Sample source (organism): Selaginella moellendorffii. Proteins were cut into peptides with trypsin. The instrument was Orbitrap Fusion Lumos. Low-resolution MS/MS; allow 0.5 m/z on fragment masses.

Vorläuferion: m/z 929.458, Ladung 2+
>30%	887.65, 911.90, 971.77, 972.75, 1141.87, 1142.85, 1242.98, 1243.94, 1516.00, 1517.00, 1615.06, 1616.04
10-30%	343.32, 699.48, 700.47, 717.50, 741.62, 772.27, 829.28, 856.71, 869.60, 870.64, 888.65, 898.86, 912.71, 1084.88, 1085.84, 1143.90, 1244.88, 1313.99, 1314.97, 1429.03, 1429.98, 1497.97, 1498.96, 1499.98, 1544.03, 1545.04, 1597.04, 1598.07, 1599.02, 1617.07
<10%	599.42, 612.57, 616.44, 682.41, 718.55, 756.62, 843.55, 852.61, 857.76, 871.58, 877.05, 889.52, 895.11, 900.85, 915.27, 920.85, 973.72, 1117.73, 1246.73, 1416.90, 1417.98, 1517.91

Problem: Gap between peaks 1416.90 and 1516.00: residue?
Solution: A difference of 99.10 is observed; it matches valine (V), residue mass 99.07.

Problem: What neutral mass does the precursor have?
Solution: 1856.901 Da, i.e. (m/z − 1.00728) × 2.

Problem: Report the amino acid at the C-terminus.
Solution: Lysine (K)

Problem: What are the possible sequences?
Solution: {"SNLDDATGIDDEGLVVPK": "very strong"}

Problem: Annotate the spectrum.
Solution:
343.32 y(3)
599.42 b(6)-NH3
612.57 y(6)
616.44 b(6)
699.48 b(7)-H2O
700.47 b(7)-NH3
717.50 b(7)
718.55 b(7) isotope
741.62 y(7)
756.62 b(8)-H2O
829.28 y(16)^2
856.71 y(8)
857.76 y(8) isotope
869.60 b(9)-H2O
887.65 b(9)
888.65 b(9) isotope
920.85 prec-H2O^2
971.77 y(9)
972.75 y(9) isotope
1084.88 y(10)
1085.84 y(10) isotope
1117.73 b(11)
1141.87 y(11)
1142.85 y(11) isotope
1242.98 y(12)
1243.94 y(12) isotope
1246.73 b(12)
1313.99 y(13)
1314.97 y(13) isotope
1416.90 b(14)
1417.98 b(14) isotope
1429.03 y(14)
1429.98 y(14) isotope
1497.97 b(15)-H2O
1498.96 b(15)-NH3
1499.98 b(15)-NH3 isotope
1516.00 b(15)
1517.00 b(15) isotope
1544.03 y(15)
1545.04 y(15) isotope
1597.04 b(16)-H2O
1598.07 b(16)-NH3
1599.02 b(16)-NH3 isotope
1615.06 b(16)
1616.04 b(16) isotope

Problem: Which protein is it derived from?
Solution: Desiccation-related protein PCC13-62 (SELMODRAFT_143620, D8R4F9), residues 242 to 259.

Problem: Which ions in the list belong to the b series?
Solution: b6, b7, b9, b11, b12, b14, b15 and b16.

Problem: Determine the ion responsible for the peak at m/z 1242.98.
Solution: The peak at m/z 1242.98 belongs to y(12), i.e. the last 12 residues (TGIDDEGLVVPK), charge 1+.

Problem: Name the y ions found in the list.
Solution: y3, y6, y7, y8, y9, y10, y11, y12, y13, y14, y15 and y16.